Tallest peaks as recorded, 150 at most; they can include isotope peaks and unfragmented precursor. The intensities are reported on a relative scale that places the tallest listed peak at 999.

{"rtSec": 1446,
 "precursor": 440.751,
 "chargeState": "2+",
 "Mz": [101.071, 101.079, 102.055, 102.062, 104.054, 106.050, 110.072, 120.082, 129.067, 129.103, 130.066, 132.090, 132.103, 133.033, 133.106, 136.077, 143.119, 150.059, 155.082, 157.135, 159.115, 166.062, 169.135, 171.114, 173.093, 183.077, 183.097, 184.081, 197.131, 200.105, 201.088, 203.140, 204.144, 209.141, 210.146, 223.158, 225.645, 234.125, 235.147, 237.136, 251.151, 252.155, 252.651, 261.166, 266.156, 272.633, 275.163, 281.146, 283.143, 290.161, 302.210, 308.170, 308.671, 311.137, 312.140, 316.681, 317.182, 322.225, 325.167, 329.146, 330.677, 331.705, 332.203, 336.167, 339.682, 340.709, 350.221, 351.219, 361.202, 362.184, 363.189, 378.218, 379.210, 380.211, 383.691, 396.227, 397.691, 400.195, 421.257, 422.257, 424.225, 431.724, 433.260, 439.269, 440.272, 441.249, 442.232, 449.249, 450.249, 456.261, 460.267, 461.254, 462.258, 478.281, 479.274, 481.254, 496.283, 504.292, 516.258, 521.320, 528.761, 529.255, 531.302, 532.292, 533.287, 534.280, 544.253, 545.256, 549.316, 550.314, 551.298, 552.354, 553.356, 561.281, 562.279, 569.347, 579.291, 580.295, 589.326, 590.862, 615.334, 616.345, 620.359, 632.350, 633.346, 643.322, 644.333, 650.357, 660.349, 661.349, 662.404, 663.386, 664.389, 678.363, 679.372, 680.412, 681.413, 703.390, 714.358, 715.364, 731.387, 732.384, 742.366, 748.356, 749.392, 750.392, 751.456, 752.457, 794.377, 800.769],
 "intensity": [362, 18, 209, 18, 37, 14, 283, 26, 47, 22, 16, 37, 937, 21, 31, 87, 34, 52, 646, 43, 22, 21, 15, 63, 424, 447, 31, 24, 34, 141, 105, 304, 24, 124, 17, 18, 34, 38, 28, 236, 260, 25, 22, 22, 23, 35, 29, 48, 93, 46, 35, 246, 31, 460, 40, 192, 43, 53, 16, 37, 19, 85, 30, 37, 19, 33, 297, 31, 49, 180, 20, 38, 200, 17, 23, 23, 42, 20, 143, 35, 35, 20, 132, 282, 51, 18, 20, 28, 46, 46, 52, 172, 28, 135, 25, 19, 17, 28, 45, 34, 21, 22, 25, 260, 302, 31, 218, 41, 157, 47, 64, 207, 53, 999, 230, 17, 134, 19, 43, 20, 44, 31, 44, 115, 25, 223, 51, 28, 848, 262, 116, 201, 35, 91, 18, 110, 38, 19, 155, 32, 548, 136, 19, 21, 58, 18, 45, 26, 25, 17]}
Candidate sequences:
- EAQLHVAL - 98%
Backbone bonds with an ion: 6 of 7
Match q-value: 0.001
From protein: D-3-phosphoglycerate dehydrogenase (SAMN02745219_03140, A0A1M6LFM6)
Measured neutral mass: 879.487 Da
Annotation: 101.071 [Imm-Q], 102.055 [a1], 110.072 [Imm-H], 132.103 [y1], 133.106 [y1 M+1], 143.119 [internal VA-CO], 171.114 [internal VA], 173.093 [a2], 183.077 [b2-H2O], 184.081 [b2-H2O M+1], 200.105 [internal AQ], 201.088 [b2], 203.140 [y2], 204.144 [y2 M+1], 209.141 [internal HV-CO], 210.146 [internal HV-CO M+1], 223.158 [internal LH-CO], 237.136 [internal HV], 251.151 [internal LH], 252.155 [internal LH M+1], 281.146 [b5-H2O^2], 302.210 [y3], 311.137 [b3-H2O], 312.140 [b3-H2O M+1], 329.146 [b3], 330.677 [b6-H2O^2], 339.682 [b6^2], 340.709 [y6^2], 350.221 [internal LHV], 379.210 [internal QLH], 380.211 [internal QLH M+1], 421.257 [y4-H2O], 422.257 [y4-H2O M+1], 424.225 [b4-H2O], 450.249 [internal AQLH], 478.281 [internal QLHV], 551.298 [a5], 552.354 [y5], 553.356 [y5 M+1], 561.281 [b5-H2O], 562.279 [b5-H2O M+1], 579.291 [b5], 580.295 [b5 M+1], 660.349 [b6-H2O], 661.349 [b6-H2O M+1], 663.386 [y6-NH3], 664.389 [y6-NH3 M+1], 678.363 [b6], 679.372 [b6 M+1], 680.412 [y6], 681.413 [y6 M+1], 731.387 [b7-H2O], 732.384 [b7-H2O M+1], 749.392 [b7], 750.392 [b7 M+1], 751.456 [y7], 752.457 [y7 M+1]

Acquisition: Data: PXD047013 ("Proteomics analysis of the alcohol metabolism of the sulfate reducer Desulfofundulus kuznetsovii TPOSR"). Biological source: Desulfofundulus sp. TPOSR. Conditions of this sample: strain: TPOSR (DSM 110707); genome: GCF_011393055.1; material: cells; time: mid-exponential phase. Digested with trypsin. The spectra come from Orbitrap Exploris 480, and fragmentation was by HCD.